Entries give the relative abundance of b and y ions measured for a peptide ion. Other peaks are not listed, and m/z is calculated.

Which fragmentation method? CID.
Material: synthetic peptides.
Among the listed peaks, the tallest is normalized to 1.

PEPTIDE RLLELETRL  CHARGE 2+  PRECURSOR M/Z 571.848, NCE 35
270.19 0.011 b2
288.20 0.009 y2
313.21 0.001 b5²⁺
316.19 0.001 y5²⁺
377.73 0.002 b6²⁺
380.71 0.001 y6²⁺
383.28 0.031 b3
389.25 0.809 y3
428.25 0.005 b7²⁺
437.26 0.002 y7²⁺
493.80 0.012 y8²⁺
506.30 0.178 b8²⁺
512.32 0.230 b4
518.29 0.051 y4
625.40 0.104 b5
631.38 0.168 y5
754.45 1.000 b6
760.42 0.047 y6
855.49 0.059 b7
873.50 0.096 y7
986.59 0.082 y8
1011.59 0.001 b8

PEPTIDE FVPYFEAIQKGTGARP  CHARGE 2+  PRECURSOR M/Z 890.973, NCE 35
272.17 0.001 y2
343.21 0.002 y3
344.20 0.001 b3
400.23 0.009 y4
501.28 0.010 y5
507.26 0.002 b4
558.30 0.067 y6
564.31 0.005 y11²⁺
637.85 0.015 y12²⁺
654.33 0.006 b5
686.39 0.046 y7
691.36 0.002 b12²⁺
719.38 0.033 y13²⁺
719.87 0.033 b13²⁺
755.39 0.026 b14²⁺
767.90 1.000 y14²⁺
783.37 0.015 b6
814.45 0.065 y8
817.44 0.007 y15²⁺
833.44 0.122 b15²⁺
854.41 0.014 b7
927.54 0.035 y9
967.49 0.019 b8
998.57 0.048 y10
1095.55 0.010 b9
1127.62 0.038 y11
1223.65 0.007 b10
1274.69 0.021 y12
1280.67 0.008 b11
1381.72 0.004 b12
1437.75 0.003 y13
1438.74 0.006 b13
1509.77 0.003 b14
1534.80 0.023 y14

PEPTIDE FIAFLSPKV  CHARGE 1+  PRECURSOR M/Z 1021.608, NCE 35
332.20 0.323 b3
343.23 0.707 y3
430.27 1.000 y4
479.27 0.331 b4
543.35 0.329 y5
592.35 0.167 b5
679.38 0.563 b6
690.42 0.646 y6
761.46 0.811 y7
776.43 0.132 b7
874.54 0.051 y8
904.53 0.295 b8

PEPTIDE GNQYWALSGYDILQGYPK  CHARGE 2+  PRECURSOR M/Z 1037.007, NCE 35
300.13 0.028 b3
407.23 0.053 y3
463.19 0.075 b4
464.25 0.187 y4
577.30 0.029 y10²⁺
592.31 0.125 y5
620.81 0.047 y11²⁺
649.27 0.072 b5
705.39 0.266 y6
712.87 0.018 y13²⁺
720.31 0.125 b6
818.48 0.151 y7
833.39 0.235 b7
920.43 0.421 b8
933.50 0.434 y8
977.45 0.099 b9
1096.57 0.219 y9
1140.51 0.158 b10
1153.59 0.755 y10
1240.62 1.000 y11
1255.54 0.054 b11
1353.70 0.368 y12
1368.62 0.083 b12
1424.74 0.366 y13
1481.71 0.168 b13
1609.76 0.133 b14
1610.82 0.302 y14
1666.79 0.052 b15
1773.88 0.045 y15
1829.85 0.431 b16

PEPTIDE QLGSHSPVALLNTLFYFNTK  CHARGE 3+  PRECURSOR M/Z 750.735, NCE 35
242.15 0.004 b2
248.16 0.034 y2
255.14 0.001 y4²⁺
262.13 0.003 b5²⁺
299.17 0.003 b3
305.65 0.001 b6²⁺
354.18 0.003 b7²⁺
362.20 0.186 y3
386.20 0.006 b4
403.71 0.014 b8²⁺
410.21 0.002 y6²⁺
439.23 0.039 b9²⁺
466.75 0.008 y7²⁺
495.77 0.231 b10²⁺
509.27 0.306 y4
517.27 0.038 y8²⁺
523.26 0.004 b5
552.31 0.225 b11²⁺
574.29 0.030 y9²⁺
609.34 0.145 b12²⁺
610.29 0.031 b6
630.83 0.039 y10²⁺
659.86 0.338 b13²⁺
672.34 0.513 y5
687.38 0.045 y11²⁺
716.40 0.665 b14²⁺
722.90 0.027 y12²⁺
772.43 0.026 y13²⁺
789.94 0.326 b15²⁺
806.42 0.023 b8
819.40 1.000 y6
864.47 0.016 y15²⁺
871.47 0.316 b16²⁺
877.45 0.051 b9
932.49 0.323 y7
945.00 0.385 b17²⁺
976.52 0.030 y17²⁺
990.54 0.095 b10
1002.02 0.157 b18²⁺
1005.03 0.016 y18²⁺
1033.54 0.123 y8
1061.57 0.011 y19²⁺
1103.62 0.051 b11
1147.58 0.226 y9
1217.66 0.016 b12
1260.66 0.036 y10
1444.78 0.002 y12
1543.85 0.001 y13
1640.90 0.001 y14

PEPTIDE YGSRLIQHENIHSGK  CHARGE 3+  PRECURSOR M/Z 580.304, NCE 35
204.13 0.086 y2
214.62 0.006 y4²⁺
221.09 0.038 b2
232.62 0.010 b4²⁺
271.16 0.006 y5²⁺
289.16 0.021 b5²⁺
291.17 0.274 y3
308.12 0.009 b3
328.18 0.012 y6²⁺
345.70 0.058 b6²⁺
392.70 0.061 y7²⁺
409.73 0.212 b7²⁺
428.23 0.162 y4
461.23 0.374 y8²⁺
464.23 0.653 b4
478.26 0.465 b8²⁺
525.26 0.191 y9²⁺
541.31 0.149 y5
542.78 0.858 b9²⁺
577.31 0.001 b5
599.80 0.327 b10²⁺
638.34 0.150 y11²⁺
655.35 0.590 y6
656.34 0.624 b11²⁺
690.39 0.318 b6
716.39 0.176 y12²⁺
724.87 1.000 b12²⁺
759.91 0.388 y13²⁺
768.39 0.399 b13²⁺
784.39 0.548 y7
788.42 0.506 y14²⁺
796.90 0.658 b14²⁺
818.45 0.714 b7
921.45 0.257 y8
955.51 0.081 b8
1049.51 0.018 y9
1084.55 0.031 b9
1162.60 0.001 y10
1198.60 0.017 b10
1275.68 0.001 y11
1311.68 0.082 b11